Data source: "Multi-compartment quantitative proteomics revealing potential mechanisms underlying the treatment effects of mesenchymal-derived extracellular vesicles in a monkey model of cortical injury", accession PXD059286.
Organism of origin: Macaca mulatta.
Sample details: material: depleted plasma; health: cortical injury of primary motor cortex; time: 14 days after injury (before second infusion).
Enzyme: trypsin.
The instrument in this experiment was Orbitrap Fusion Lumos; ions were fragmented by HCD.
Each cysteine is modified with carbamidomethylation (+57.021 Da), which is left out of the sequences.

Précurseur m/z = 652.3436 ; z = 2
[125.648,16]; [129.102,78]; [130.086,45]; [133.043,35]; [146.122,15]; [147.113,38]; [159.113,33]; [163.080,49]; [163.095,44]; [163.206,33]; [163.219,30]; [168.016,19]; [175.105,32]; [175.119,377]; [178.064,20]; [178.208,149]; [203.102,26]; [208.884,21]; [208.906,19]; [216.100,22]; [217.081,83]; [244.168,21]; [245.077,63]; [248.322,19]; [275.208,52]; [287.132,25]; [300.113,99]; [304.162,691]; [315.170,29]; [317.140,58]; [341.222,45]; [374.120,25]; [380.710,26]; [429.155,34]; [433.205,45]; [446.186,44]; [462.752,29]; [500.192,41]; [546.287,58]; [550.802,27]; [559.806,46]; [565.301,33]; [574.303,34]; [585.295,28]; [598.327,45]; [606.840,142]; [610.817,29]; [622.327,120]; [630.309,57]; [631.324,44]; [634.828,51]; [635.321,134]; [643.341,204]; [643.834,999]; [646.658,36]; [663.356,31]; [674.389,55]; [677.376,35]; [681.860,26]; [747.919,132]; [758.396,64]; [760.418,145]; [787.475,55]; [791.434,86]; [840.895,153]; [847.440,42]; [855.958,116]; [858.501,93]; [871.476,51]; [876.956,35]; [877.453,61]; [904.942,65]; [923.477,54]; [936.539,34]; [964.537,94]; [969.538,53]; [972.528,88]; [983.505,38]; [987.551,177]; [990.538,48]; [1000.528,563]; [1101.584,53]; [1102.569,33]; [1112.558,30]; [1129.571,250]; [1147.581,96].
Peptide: CREALKLEER, 0.99
Chemical formula: C53H94N18O18S
Intensity explained: 57%
Backbone bonds with an ion: 8 of 9
Observed mass: 1302.673 Da
Residues the ladder does not order: C1-R2
Matched peaks:
- 643.834: precursor-NH3 2+
- 304.162: y2
- 1000.528: b8
- 175.119: y1
- 1129.571: b9
- 643.341: precursor-H2O 2+
- 987.551: y8
- 300.113: b2-NH3
- 858.501: y7
- 972.528: a8
- 758.396: b6
- 546.287: y4
- 317.140: b2
- 630.309: b5
- 787.475: y6
- 674.389: y5
- 969.538: y8-H2O
- 871.476: b7
- 433.205: y3
- 446.186: b3
- 500.192: b4-NH3
- 983.505: b8-NH3
- 133.043: a1
- 429.155: b3-NH3
- 1112.558: b9-NH3
- 287.132: y2-NH3